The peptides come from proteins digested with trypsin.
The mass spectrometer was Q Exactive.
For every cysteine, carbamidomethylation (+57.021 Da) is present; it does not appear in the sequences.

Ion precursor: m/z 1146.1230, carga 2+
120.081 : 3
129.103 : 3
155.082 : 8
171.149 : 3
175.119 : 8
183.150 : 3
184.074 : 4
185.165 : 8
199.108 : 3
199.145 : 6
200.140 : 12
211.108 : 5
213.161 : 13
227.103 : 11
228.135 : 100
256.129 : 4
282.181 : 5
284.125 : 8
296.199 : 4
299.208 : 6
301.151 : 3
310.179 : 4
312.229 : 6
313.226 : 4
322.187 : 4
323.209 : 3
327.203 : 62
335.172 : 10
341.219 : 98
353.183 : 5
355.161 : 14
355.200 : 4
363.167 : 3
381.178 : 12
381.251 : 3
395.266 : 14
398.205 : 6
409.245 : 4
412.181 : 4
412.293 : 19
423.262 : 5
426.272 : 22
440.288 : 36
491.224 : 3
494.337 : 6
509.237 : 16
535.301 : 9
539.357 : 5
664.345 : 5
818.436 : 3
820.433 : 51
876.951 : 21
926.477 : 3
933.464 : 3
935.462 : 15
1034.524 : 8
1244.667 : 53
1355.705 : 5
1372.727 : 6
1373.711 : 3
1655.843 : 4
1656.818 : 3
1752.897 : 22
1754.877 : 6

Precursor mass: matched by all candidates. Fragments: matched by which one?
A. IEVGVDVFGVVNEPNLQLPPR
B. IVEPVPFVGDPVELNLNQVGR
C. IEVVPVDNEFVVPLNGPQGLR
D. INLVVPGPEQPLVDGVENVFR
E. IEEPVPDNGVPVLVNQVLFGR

D; INLVVPGPEQPLVDGVENVFR.

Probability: 0.99
Ion assignments:
m/z 120.081: F immonium
m/z 155.082: internal PG
m/z 171.149: internal VV-CO
m/z 175.119: y1
m/z 185.165: internal LV-CO
m/z 199.108: internal PE-CO
m/z 199.145: internal VV
m/z 200.140: a2
m/z 211.108: b2-NH3
m/z 213.161: internal LV
m/z 227.103: internal PE
m/z 228.135: b2
m/z 284.125: internal GPE
m/z 296.199: internal VVP
m/z 312.229: internal LVV
m/z 313.226: a3
m/z 322.187: y2
m/z 323.209: b3-H2O
m/z 327.203: internal NLV
m/z 341.219: b3
m/z 355.161: internal PEQ
m/z 381.178: internal PGPE
m/z 412.181: internal GPEQ
m/z 412.293: a4
m/z 423.262: b4-NH3
m/z 426.272: internal NLVV
m/z 440.288: b4
m/z 509.237: internal PGPEQ
m/z 535.301: y4
m/z 539.357: b5
m/z 664.345: y5
m/z 820.433: y7
m/z 876.951: y16++
m/z 935.462: y8
m/z 1034.524: y9
m/z 1244.667: y11
m/z 1355.705: y12-NH3
m/z 1372.727: y12
m/z 1655.843: y15
m/z 1752.897: y16